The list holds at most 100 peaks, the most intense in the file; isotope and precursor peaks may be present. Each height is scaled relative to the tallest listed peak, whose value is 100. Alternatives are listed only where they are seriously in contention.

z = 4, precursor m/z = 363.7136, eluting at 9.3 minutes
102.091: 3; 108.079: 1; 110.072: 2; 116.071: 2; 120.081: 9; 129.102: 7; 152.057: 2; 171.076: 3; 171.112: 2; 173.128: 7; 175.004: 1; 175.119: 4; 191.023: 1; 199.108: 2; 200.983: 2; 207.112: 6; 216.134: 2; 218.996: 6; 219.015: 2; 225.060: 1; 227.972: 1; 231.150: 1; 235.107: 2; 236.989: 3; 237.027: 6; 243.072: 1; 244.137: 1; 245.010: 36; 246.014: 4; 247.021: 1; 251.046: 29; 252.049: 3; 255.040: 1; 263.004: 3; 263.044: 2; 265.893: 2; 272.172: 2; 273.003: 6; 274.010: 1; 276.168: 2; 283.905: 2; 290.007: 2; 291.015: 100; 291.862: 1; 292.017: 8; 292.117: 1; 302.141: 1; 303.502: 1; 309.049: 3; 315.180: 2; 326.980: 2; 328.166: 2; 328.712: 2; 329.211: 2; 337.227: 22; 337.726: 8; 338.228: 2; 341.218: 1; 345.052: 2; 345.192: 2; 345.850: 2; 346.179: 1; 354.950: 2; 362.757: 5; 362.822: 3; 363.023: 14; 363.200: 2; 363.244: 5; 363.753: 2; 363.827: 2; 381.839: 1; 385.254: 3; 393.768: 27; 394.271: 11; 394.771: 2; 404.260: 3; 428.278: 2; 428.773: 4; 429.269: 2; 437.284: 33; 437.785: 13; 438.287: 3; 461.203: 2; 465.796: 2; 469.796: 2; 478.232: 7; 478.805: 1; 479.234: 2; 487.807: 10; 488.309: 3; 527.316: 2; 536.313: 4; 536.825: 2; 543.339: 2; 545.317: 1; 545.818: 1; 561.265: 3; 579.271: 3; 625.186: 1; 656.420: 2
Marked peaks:
* 437.284 = y7++
* 393.768 = y6++
* 337.227 = y5++
* 437.785 = y7++ iso1
* 394.271 = y6++ iso1
* 487.807 = y8++
* 120.081 = imm. F
* 337.726 = y5++ iso1
* 478.232 = b4
* 175.119 = y1
* 536.313 = y9-H2O++
* 428.773 = y7-NH3++
* 385.254 = y6-NH3++
* 438.287 = y7++ iso2
* 404.260 = y3
* 488.309 = y8++ iso1
* 561.265 = b5-H2O
* 579.271 = b5
* 428.278 = y7-H2O++
* 199.108 = b2-NH3
* 656.420 = y5-NH3
* 394.771 = y6++ iso2
* 328.712 = y5-NH3++
* 345.192 = b3-H2O
* 338.228 = y5++ iso2
* 543.339 = y4-NH3
* 272.172 = y4-NH3++
* 329.211 = y5-NH3++ iso1
* 216.134 = b2
* 276.168 = y2
* 461.203 = b4-NH3
* 479.234 = b4 iso1
* 545.818 = y9++ iso1
* 291.862 = y7+++
* 545.317 = y9++
* 346.179 = b3-NH3
* 478.805 = y8-H2O++
Likeliest peptide: KSFDTSLIRKTR
Confidence: 99%
Chemical formula: C63H110N20O19
Share of listed intensity explained: 38%
Organism: Homo sapiens

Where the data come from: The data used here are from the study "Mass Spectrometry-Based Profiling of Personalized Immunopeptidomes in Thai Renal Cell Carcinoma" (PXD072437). Sample from Homo sapiens. Tissue pulverised and lysed; HLA class I complexes immunopurified with W6/32 antibody on Protein G; peptides eluted in 10% acetic acid; offline RP-HPLC into 11 pooled fractions; nano LC-MS/MS on Q Exactive, label-free. Recorded for this sample: material: kidney tumour tissue; clinical group: renal cell carcinoma; extract: HLA class I immunopeptides (W6/32 immunoprecipitation); fraction: 1. A protease was not used on the sample before the peptides were measured. These spectra were measured on Q Exactive HF.